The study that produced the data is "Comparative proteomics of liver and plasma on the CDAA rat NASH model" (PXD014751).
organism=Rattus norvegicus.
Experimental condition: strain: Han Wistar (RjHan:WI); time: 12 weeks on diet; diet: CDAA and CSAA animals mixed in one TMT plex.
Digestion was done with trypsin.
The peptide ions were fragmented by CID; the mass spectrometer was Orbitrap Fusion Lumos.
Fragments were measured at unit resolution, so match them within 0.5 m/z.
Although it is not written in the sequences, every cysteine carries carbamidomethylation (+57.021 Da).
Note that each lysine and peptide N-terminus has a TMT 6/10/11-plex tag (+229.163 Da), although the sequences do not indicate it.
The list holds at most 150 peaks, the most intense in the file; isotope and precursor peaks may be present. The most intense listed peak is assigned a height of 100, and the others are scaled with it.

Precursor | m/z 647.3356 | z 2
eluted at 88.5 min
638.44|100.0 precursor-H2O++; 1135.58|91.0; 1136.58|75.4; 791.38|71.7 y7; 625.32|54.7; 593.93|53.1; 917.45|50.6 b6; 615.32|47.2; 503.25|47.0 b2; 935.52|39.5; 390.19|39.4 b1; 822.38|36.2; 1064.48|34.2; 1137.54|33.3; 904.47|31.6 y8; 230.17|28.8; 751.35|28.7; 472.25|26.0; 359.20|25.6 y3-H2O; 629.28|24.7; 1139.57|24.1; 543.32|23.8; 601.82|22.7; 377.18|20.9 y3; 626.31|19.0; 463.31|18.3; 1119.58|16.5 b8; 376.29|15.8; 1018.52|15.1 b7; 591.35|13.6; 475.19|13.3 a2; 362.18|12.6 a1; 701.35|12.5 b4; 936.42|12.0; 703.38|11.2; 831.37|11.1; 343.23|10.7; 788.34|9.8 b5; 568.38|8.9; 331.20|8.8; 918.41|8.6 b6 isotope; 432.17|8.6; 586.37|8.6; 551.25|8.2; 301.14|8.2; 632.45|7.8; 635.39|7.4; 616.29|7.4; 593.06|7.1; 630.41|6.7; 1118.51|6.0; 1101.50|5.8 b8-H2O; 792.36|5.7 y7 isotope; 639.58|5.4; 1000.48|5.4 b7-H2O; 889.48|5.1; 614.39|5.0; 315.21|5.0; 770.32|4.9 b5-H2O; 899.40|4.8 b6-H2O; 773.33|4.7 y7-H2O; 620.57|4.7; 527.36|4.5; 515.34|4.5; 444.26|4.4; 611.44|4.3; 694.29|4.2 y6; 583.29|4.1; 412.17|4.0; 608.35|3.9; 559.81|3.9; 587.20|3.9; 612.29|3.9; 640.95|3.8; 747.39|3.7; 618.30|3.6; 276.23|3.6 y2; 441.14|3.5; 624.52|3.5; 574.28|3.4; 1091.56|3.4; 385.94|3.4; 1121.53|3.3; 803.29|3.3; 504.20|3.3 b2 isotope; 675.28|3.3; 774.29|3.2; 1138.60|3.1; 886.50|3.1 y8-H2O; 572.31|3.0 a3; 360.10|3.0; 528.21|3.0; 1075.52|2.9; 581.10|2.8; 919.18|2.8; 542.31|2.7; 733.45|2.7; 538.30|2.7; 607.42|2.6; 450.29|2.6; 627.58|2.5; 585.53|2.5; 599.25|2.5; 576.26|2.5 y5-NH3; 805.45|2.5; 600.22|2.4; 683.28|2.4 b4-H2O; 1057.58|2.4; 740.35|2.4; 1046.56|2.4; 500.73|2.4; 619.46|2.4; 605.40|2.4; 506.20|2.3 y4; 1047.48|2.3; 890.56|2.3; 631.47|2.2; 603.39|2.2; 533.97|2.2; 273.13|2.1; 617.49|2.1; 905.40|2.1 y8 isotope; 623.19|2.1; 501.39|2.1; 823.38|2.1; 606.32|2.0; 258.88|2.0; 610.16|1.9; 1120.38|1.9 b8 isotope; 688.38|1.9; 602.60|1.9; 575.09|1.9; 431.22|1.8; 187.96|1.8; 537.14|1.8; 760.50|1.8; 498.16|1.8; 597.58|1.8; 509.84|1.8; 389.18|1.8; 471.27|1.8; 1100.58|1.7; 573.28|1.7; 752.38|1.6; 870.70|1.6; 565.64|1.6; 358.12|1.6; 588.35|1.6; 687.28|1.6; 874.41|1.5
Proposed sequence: CLPTSETTR (very strong, 99%)
Modifications: only the fixed ones; Monoisotopic mass: 1292.6597 Da; Precursor mass error: -2.4 ppm; Matched intensity: 33%; Backbone bonds with an ion: 8 of 8; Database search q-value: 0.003; Precursor neutral mass: 1292.657 Da; Termini: one end was not made by the enzyme; Residues the ladder does not order: none